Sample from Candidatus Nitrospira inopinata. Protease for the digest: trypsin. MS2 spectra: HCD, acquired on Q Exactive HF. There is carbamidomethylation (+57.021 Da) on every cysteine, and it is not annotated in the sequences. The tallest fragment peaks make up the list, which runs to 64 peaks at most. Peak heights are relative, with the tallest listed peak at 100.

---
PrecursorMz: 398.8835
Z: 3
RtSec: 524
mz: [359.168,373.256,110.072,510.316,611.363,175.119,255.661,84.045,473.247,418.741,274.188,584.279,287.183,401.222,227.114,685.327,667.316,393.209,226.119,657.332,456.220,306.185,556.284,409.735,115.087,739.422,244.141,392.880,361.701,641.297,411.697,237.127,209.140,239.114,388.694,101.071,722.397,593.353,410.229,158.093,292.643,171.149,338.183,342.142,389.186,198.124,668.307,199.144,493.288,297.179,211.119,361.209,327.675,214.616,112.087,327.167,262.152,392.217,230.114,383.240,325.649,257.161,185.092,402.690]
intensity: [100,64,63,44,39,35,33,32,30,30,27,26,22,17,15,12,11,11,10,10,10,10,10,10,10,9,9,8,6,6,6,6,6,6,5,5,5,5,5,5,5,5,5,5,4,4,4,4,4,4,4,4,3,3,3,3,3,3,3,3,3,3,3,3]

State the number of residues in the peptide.
Its length is 10 residues.

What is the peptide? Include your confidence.
SRDPQTHVVR
Probability: 99%
Runners-up: none found

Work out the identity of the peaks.
y1 +R 175.119
y2 +V 274.188
y3 +V 373.256
y4 +H 510.316
y4++ 255.661
y5 +T 611.363
y5++ 306.185
y6 +Q 739.422
y7++ +P 418.741
b2 +SR 244.141
b3 +D 359.168
b4 +P 456.220
b5 +Q 584.279
b5++ 292.643
b6 +T 685.327
b7++ +H 411.697
y1-NH3 158.093
y2-NH3 257.161
y4-NH3 493.288
y5-H2O 593.353
y5-H2O++ 297.179
y6-NH3 722.397
y6-H2O++ 361.209
y6-NH3++ 361.701
y7-H2O++ 409.735
y7-NH3++ 410.229
b2-NH3 227.114
b3-NH3 342.142
b6-H2O 667.316
b6-NH3 668.307
b7-H2O++ 402.690
a5 556.284
a6 657.332
prec-H2O+++ 392.880
prec-NH3+++ 393.209
VV-CO internal 171.149
PQ-CO internal 198.124
VV internal 199.144
TH-CO internal 211.119
PQ internal 226.119
QT internal 230.114
TH internal 239.114
PQT internal 327.167
THV internal 338.183
Q-NH3 immonium 84.045
Q immonium 101.071
H immonium 110.072
R-NH3 immonium 112.087

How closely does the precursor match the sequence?
Calculated m/z: 398.8828; error: +1.8 ppm.